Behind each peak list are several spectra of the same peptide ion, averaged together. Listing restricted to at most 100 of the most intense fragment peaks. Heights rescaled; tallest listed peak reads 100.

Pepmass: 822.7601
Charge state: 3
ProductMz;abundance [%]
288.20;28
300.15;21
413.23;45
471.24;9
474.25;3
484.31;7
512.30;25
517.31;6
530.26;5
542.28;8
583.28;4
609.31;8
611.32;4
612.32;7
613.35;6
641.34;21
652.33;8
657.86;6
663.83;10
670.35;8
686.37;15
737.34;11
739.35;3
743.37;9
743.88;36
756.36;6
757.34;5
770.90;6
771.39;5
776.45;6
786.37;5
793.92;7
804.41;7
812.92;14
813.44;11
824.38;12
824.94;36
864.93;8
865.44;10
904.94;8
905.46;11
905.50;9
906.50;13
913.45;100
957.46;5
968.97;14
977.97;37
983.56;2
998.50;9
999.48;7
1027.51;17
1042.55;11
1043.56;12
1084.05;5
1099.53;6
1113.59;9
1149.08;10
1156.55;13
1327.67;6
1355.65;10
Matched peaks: {"300.15": "b3", "413.23": "b4", "471.24": "y9(2+)", "484.31": "a5", "512.30": "b5", "613.35": "a6", "641.34": "b6", "663.83": "y14(2+)", "770.90": "y16(2+)", "771.39": "y16(2+) 13C", "864.93": "y18(2+)", "865.44": "y18(2+) 13C", "904.94": "y19-NH3(2+)", "905.46": "y19-NH3(2+) 13C", "913.45": "y19(2+)", "968.97": "y20-H2O(2+)", "977.97": "y20(2+)", "998.50": "y10", "1084.05": "y22(2+)", "1099.53": "y11", "1156.55": "y12"}
Candidate: AVELVEPGMTLGLGTGSTAAHALDR
Confidence: 0.99
Formula: C105H176N30O36S | Explained intensity: 49% | Order taken from the database: A1-E3, G8-M9, T10-L11, G12-L13, S17-R25

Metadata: The analysed material came from Zea mays. For these spectra the fragmentation method was CID.